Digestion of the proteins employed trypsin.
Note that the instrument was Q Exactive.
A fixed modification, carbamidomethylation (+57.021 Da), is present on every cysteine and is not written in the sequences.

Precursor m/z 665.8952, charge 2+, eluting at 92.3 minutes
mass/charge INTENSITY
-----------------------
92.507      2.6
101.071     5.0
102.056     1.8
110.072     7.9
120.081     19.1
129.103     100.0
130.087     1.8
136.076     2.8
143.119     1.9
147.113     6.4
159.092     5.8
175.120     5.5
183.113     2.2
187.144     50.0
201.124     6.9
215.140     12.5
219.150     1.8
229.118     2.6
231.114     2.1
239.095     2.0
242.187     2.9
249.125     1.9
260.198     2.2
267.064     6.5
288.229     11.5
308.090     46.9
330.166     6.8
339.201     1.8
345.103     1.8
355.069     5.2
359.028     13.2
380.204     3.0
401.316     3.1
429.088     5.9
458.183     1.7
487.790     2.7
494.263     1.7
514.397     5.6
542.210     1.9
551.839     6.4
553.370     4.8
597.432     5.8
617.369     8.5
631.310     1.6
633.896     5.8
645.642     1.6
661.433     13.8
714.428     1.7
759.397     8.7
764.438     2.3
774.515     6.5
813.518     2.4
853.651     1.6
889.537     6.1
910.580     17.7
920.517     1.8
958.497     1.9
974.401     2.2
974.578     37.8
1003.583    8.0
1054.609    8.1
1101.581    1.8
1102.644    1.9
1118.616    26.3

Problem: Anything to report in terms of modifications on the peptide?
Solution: Yes, this peptide has deamidation on N1 and oxidation on M8.

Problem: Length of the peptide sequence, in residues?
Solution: Residues: 11.

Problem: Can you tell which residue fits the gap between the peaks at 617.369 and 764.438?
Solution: Observed difference: 147.069. Matching residue: phenylalanine (F). Residue mass: 147.068.

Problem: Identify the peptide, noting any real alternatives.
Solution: N(+0.98)LKPLFPM(+15.99)LLK - 98%

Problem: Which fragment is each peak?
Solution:
120.08,immonium F
129.10,y1-H2O
130.09,y1-NH3
147.11,y1
201.12,a2
229.12,b2
242.19,y2-H2O
260.20,y2
339.20,b3-H2O
487.79,y8++
551.84,y9++
553.37,y5-CH4SO
617.37,y5
633.90,precursor-CH4SO++
714.43,b6
764.44,y6
910.58,y8-CH4SO
958.50,b8
974.58,y8

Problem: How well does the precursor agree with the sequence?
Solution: Error +2.1 ppm vs. calculated m/z 665.8938.

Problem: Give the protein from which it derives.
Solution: Putative vitellogenin-2 (A0A4D5RGL4, Ixodes scapularis), residues 1258 to 1268 (not unique: other genes encoding it, 2).

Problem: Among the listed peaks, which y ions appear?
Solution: y1, y2, y5, y6, y8 and y9.